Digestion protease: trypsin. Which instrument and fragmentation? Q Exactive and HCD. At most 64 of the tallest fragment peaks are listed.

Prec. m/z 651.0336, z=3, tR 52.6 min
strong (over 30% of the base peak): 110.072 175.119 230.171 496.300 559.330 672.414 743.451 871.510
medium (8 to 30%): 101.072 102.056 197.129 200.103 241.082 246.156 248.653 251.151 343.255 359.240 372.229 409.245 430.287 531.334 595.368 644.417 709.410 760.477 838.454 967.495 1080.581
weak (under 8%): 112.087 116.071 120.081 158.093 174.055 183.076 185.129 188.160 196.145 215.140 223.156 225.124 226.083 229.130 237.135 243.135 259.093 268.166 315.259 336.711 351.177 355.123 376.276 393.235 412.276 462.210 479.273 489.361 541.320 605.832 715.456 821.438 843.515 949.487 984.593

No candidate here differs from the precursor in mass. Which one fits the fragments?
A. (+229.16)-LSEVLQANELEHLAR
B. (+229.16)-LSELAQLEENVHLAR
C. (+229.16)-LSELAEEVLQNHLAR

B, sequence (+229.16)-LSELAQLEENVHLAR.

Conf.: very strong, 99%
Labelled peaks: b4 672.414, b3 559.330, b5 743.451, intact tag 230.171, b6 871.510, y4 496.300, Imm-H 110.072, y1 175.119, y3 359.240, y8 967.495, y7 838.454, y2 246.156, b1 343.255, y6 709.410, Imm-Q 101.072, a3 531.334, b2 430.287, y5 595.368, internal HL 251.151, y9 1080.581, internal AQ 200.103, y4++ 248.653, a4 644.417, internal EE-H2O 241.082, Imm-E 102.056, internal EL 243.135, internal HL-CO 223.156, a1 315.259, internal EL-CO 215.140, y1-NH3 158.093, y4-NH3 479.273, a6 843.515, internal EE 259.093, y8-H2O 949.487, b2-H2O 412.276, b3-H2O 541.320, internal LA 185.129, internal VH 237.135, b7 984.593, internal EL-H2O 225.124, y2-NH3 229.130, a5 715.456, internal NVH 351.177, Imm-R-NH3 112.087